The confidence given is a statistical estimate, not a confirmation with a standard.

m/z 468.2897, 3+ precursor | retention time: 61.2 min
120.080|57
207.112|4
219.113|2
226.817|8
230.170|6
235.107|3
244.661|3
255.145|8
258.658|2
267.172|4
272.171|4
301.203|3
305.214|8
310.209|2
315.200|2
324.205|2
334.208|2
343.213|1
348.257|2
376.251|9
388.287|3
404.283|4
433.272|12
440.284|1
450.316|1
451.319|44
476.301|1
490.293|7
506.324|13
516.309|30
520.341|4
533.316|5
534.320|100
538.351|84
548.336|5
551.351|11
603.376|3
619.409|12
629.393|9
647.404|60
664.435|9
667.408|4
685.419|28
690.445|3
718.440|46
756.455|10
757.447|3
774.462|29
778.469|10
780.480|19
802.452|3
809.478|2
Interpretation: (tmtpro)-AGTIAFSK(tmtpro) (very high)
Error: -0.3 ppm
Explained intensity: 77%
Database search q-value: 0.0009
Source protein: 3-oxoacyl-[acyl-carrier-protein] reductase (B9G79_09045, A0A1Z3N8A1)
Stretches of unproven order: none
Assignments:
120.080|57 immonium F
207.112|4 internal FS-CO
219.113|2 internal AF
226.817|8 unassigned
230.170|6 unassigned
235.107|3 internal FS
244.661|3 unassigned
255.145|8 unassigned
258.658|2 unassigned
267.172|4 unassigned
272.171|4 unassigned
301.203|3 unassigned
305.214|8 intact tag
310.209|2 unassigned
315.200|2 unassigned
324.205|2 unassigned
334.208|2 y3-H2O^2
343.213|1 y3^2
348.257|2 a1
376.251|9 b1
388.287|3 unassigned
404.283|4 unassigned
433.272|12 b2
440.284|1 unassigned
450.316|1 unassigned
451.319|44 y1
476.301|1 unassigned
490.293|7 unassigned
506.324|13 a3
516.309|30 b3-H2O
520.341|4 y2-H2O
533.316|5 unassigned
534.320|100 b3
538.351|84 y2
548.336|5 unassigned
551.351|11 unassigned
603.376|3 unassigned
619.409|12 a4
629.393|9 b4-H2O
647.404|60 b4
664.435|9 unassigned
667.408|4 y3-H2O
685.419|28 y3
690.445|3 a5
718.440|46 b5
756.455|10 y4
757.447|3 unassigned
774.462|29 unassigned
778.469|10 unassigned
780.480|19 unassigned
802.452|3 unassigned
809.478|2 unassigned

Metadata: The sample was sourced from Bdellovibrio bacteriovorus HD100. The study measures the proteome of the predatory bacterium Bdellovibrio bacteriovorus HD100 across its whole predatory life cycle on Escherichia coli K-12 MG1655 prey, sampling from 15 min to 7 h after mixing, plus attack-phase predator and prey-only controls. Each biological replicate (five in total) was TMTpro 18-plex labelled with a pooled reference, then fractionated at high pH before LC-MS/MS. Sample conditions: strain: HD100 and K-12 MG1655; material: cell pellet; genotype: wild type; medium: Ca/HEPES buffer. Digestion protease: trypsin. Instrument | Orbitrap Fusion Lumos.